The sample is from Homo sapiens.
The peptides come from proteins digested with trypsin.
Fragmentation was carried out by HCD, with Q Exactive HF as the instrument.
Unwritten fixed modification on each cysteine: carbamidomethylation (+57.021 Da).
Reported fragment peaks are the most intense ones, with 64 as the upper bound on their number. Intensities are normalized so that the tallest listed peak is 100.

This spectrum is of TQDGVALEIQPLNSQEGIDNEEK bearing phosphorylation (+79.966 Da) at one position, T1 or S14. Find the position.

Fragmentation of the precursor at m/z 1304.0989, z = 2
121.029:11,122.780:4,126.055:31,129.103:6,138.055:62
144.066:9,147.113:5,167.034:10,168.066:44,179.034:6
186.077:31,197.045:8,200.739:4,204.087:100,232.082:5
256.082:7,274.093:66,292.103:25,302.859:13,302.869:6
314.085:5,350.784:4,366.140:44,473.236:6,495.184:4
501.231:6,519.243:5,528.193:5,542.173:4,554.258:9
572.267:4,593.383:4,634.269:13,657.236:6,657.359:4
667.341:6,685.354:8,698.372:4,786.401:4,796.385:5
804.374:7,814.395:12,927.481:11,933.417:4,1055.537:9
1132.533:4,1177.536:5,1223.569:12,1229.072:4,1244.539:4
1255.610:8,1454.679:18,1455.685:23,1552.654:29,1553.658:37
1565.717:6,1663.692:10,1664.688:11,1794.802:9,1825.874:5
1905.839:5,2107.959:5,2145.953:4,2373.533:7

S14 carries the modification: TQDGVALEIQPLNS[Phospho]QEGIDNEEK. Judged by b8 at 814.395, b9 at 927.481 and y13 at 1552.654, the fit is to S14 and not to T1.

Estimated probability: 99%
Assignments: 1553.658 (y13 iso1), 1552.654 (y13), 1455.685 (y13-H3PO4 iso1), 1454.679 (y13-H3PO4), 634.269 (y5), 814.395 (b8), 1664.688 (y14-NH3 iso1), 927.481 (b9), 1663.692 (y14-NH3), 554.258 (b6-H2O), 1055.537 (b10), 685.354 (b7), 804.374 (y7), 501.231 (b5), 473.236 (a5), 129.103 (y1-H2O), 667.341 (b7-H2O), 519.243 (y4), 796.385 (b8-H2O), 147.113 (y1), 933.417 (y8), 572.267 (b6), 1244.539 (y11-H3PO4), 786.401 (a8), 657.359 (a7)